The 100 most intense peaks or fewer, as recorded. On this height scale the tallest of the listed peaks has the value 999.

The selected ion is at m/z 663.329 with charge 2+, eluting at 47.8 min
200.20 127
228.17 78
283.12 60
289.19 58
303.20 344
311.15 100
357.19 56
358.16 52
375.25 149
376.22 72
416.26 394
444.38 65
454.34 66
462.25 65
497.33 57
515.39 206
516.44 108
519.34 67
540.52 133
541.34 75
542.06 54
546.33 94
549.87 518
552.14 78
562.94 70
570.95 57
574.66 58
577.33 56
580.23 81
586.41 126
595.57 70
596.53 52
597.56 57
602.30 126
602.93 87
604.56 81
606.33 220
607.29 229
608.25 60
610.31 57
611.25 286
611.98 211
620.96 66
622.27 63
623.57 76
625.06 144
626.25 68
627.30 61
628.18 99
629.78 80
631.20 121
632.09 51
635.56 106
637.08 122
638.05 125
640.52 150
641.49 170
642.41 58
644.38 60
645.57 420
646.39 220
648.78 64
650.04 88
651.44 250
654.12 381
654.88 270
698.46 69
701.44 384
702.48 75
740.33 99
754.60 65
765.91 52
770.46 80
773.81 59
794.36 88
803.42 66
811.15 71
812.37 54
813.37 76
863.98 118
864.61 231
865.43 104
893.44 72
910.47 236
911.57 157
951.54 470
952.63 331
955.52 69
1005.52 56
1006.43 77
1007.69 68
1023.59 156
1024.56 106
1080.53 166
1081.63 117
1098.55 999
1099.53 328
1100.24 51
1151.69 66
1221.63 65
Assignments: y3 +GAR at 303.20 | y4 +I at 416.26 | y5 +V at 515.39 | y6 +A at 586.41 | y7 +D at 701.44 | y8 +Y at 864.61 | y9 +S at 951.54 | y10 +M(ox) at 1098.55 | y10++ at 549.87 | y11++ +I at 606.33 | b3 +NIM(ox) at 375.25 | b4 +S at 462.25 | b6 +YD at 740.33 | b8 +AV at 910.47 | b9 +I at 1023.59 | b10 +G at 1080.53 | b11 +A at 1151.69 | y5-H2O at 497.33 | b3-H2O at 357.19 | b5-H2O at 607.29 | b7-NH3 at 794.36 | b8-NH3 at 893.44 | b9-H2O at 1005.52 | b9-NH3 at 1006.43 | a2 at 200.20 | precursor-H2O++ at 654.12 | y7 iso1 at 702.48 | y8 iso1 at 865.43 | b8 iso1 at 911.57 | y9 iso1 at 952.63 | b9 iso1 at 1024.56 | b10 iso1 at 1081.63 | y10 iso1 at 1099.53
Assignment: NIM(ox)SYDAVIGAR, probability 0.99
Modified residues: oxidation on M3
Chemical formula: C56H92N16O19S
Monoisotopic mass: 1324.6445 Da
Bonds covered: 11 of 11
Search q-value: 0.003
Neutral mass: 1324.643 Da
Peptide ends: one end was not made by the enzyme
Order not shown by the fragments: none

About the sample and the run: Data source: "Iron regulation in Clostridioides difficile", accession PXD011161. The sample is from Clostridioides difficile 050-P50-2011. Sample conditions: material: cells (cytoplasmic proteome); genotype: wild type; treatment: high iron; dose: 15 µM iron; time: exponential growth phase; medium: Clostridium difficile minimal medium (CDMM). Digest: trypsin. Acquired on LTQ Orbitrap Elite with CID. Fragment tolerance: 0.5 m/z.